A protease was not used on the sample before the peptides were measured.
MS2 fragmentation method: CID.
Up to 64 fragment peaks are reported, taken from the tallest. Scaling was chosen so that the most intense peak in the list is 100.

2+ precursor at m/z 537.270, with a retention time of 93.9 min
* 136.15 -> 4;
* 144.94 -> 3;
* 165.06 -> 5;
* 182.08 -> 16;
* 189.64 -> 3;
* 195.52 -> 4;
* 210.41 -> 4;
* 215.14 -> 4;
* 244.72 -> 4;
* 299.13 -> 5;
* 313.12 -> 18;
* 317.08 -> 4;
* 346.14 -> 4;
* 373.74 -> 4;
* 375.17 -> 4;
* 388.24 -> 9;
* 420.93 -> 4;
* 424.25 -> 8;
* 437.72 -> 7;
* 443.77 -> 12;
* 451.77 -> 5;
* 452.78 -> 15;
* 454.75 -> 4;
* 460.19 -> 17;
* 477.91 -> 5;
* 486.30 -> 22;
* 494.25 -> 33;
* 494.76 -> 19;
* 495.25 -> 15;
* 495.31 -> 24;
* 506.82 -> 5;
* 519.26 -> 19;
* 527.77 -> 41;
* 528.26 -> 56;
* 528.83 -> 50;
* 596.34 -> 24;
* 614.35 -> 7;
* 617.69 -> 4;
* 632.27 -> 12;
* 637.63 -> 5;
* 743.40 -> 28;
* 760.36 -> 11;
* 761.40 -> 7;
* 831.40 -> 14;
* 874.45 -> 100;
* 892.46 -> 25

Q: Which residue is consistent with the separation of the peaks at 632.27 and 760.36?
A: A gap of 128.09 fits lysine (K), residue mass 128.09.

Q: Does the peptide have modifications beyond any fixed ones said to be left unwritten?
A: No, none.

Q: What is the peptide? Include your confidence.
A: EIAKATFMY
Confidence in the match: 0.99

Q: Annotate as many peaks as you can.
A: y(2) at 313.12, y(3) at 460.19, y(5) at 632.27, y(6) at 760.36, y(7) at 831.40, b(6) at 614.35, b(8) at 892.46, b(4)-H2O at 424.25, b(6)-H2O at 596.34, b(7)-H2O at 743.40, b(8)-H2O at 874.45, b(8)-H2O 2+ at 437.72, a(2) at 215.14, parent-H2O 2+ at 528.26